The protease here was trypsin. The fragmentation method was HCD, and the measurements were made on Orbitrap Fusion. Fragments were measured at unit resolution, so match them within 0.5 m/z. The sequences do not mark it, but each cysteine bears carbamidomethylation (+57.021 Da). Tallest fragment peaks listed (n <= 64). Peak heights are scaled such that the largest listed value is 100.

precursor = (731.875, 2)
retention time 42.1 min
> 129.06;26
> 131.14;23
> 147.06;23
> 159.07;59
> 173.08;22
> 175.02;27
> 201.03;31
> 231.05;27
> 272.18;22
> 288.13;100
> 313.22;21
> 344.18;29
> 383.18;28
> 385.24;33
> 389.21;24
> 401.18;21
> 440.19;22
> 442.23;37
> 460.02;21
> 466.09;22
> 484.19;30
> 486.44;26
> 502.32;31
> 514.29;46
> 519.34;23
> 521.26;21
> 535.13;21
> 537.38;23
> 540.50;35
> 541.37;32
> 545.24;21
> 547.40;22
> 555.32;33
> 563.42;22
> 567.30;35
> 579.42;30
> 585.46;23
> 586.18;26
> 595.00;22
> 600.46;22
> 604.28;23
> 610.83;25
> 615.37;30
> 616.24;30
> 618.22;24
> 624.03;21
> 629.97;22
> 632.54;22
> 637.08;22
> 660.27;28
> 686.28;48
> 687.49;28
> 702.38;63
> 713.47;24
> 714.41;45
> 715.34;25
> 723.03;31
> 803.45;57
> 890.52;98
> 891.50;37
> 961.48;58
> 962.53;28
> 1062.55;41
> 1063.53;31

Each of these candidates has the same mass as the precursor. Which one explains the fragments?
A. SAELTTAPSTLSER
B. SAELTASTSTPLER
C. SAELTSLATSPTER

B, i.e. SAELTASTSTPLER.

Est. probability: 0.99
Peak assignments: 131.14 [a2], 159.07 [b2], 175.02 [y1], 288.13 [b3], 383.18 [b4-18], 401.18 [b4], 484.19 [b5-18], 502.32 [b5], 514.29 [y4], 545.24 [a6], 555.32 [b6-18], 615.37 [y5], 660.27 [b7], 702.38 [y6], 723.03 [parent-18(2+)], 803.45 [y7], 890.52 [y8], 891.50 [y8 M+1], 961.48 [y9], 962.53 [y9 M+1], 1062.55 [y10], 1063.53 [y10 M+1]